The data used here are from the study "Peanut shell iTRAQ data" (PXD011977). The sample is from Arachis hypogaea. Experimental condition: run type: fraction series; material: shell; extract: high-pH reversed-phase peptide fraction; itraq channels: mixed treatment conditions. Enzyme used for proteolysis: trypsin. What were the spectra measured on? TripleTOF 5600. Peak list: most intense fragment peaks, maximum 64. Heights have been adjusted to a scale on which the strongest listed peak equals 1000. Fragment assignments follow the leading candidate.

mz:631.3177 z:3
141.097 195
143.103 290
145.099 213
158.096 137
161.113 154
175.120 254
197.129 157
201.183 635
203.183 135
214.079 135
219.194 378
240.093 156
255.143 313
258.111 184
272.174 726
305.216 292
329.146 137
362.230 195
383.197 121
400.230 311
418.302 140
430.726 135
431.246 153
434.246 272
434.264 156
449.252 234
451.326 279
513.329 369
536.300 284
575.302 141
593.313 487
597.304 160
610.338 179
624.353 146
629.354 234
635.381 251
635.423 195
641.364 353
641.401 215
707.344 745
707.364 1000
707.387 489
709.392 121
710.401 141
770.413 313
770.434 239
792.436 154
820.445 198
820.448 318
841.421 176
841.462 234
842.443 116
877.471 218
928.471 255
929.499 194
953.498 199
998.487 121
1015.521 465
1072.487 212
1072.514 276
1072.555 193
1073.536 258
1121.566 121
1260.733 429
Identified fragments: b5 707.364 | y2 272.174 | b4 593.313 | y9 1015.521 | y5 641.364 | y2-17 255.143 | y6 770.413 | y3 400.230 | tag ion 305.216 | b3 536.300 | y8 928.471 | y1 175.120 | y7 841.462 | b7 877.471 | b6 820.445 | b1 362.230 | y10 1072.555 | y5-17 624.353 | b4-18 575.302 | int AEQ 329.146 | y3-17 383.197 | y9-17 998.487
Top candidate: (+304.21)-GSSGNLGSSAEQIQPR (high)
PTMs: an iTRAQ 8-plex tag on the N-terminus
Formula: C70[13C]7H130N25[15N]O29
Error: -20.6 ppm
Bond coverage: 13 of 15
Measured neutral mass: 1890.931 Da